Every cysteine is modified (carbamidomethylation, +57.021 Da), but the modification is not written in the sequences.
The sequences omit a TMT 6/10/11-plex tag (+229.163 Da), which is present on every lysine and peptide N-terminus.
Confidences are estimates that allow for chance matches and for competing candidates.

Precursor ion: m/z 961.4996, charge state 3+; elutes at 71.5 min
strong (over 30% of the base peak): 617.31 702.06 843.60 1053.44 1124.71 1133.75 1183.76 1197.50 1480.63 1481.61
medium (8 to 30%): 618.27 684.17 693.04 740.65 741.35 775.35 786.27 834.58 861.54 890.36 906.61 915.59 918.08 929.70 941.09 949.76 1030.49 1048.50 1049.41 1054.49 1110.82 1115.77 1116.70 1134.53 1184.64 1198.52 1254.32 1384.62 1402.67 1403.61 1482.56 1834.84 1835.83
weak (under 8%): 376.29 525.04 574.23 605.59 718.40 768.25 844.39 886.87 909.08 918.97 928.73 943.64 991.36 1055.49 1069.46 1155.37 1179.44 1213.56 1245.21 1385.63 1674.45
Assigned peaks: y1 +K (376.29), y4 +P(ox)GA (617.31), y5 +T (718.40), y6 +G (775.35), y7 +D (890.36), y8 +T (991.36), y9 +G (1048.50), y13 (1402.67), y13(2+) (702.06), y16(2+) +P(ox)GL (843.60), y17(2+) +S (886.87), y18(2+) +G (915.59), y24(2+) (1183.76), b4 (574.23), b9 (1053.44), b11 +GS (1197.50), b13(2+) +P(ox)G (684.17), b14 +L (1480.63), b14(2+) (740.65), b17(2+) +P(ox)GA (861.54), b18 +I (1834.84), b18(2+) (918.08), b23(2+) (1133.75), b26(2+) +P(ox)GA (1254.32), y9-H2O (1030.49), y13-H2O (1384.62), y16-H2O(2+) (834.58), y18-H2O(2+) (906.61), b11-H2O (1179.44), b18-H2O(2+) (909.08), b23-H2O(2+) (1124.71), b26-H2O(2+) (1245.21), y4 iso1 (618.27), y9 iso1 (1049.41), b11 iso1 (1198.52), y13 iso1 (1403.61), b14 iso1 (1481.61), b18 iso1 (1835.83)
Best match: GETGP(ox)P(ox)GPVGSP(ox)GLP(ox)GAIGTDGTP(ox)GAK (outside chance); else GETGPP(ox)GP(ox)VGSP(ox)GLP(ox)GAIGTDGTP(ox)GAK (outside chance)
Too few site-determining ions to place the modification firmly.
Measured neutral mass: 2881.477 Da

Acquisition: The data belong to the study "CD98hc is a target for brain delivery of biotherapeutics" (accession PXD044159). Biological source: Homo sapiens. Brain capillaries lysed in DDM buffer, sonicated, reduced/alkylated, TCA-precipitated, LysC/trypsin digested, TMT 10-plex labelled, pooled, high-pH reversed-phase fractionated into 8 fractions; LC-MS2/MS3 on Orbitrap Fusion. Proteins were subjected to digestion with trypsin. Measured on Orbitrap Fusion (CID). Low-resolution MS/MS; allow 0.5 m/z on fragment masses.